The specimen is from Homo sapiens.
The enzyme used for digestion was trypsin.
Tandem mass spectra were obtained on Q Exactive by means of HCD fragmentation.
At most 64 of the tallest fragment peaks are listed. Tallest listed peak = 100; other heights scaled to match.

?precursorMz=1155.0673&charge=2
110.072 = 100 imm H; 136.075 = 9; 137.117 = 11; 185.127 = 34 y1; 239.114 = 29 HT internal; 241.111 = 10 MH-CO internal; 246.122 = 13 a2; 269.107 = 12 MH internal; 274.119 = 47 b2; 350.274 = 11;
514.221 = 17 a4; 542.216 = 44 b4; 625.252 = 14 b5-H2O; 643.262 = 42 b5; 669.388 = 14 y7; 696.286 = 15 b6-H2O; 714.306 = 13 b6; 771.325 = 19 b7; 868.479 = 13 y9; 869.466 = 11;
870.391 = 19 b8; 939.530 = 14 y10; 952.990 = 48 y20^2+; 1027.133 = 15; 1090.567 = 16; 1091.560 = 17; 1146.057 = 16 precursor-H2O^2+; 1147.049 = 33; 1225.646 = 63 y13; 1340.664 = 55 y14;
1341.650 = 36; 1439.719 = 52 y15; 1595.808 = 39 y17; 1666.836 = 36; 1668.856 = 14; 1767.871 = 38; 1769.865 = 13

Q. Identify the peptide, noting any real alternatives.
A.
* SWMHTAGVVDANTAAQSGVGLAR(+10) (99%)

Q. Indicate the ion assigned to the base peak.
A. The m/z 110.072 peak is imm H, meaning the immonium ion of histidine.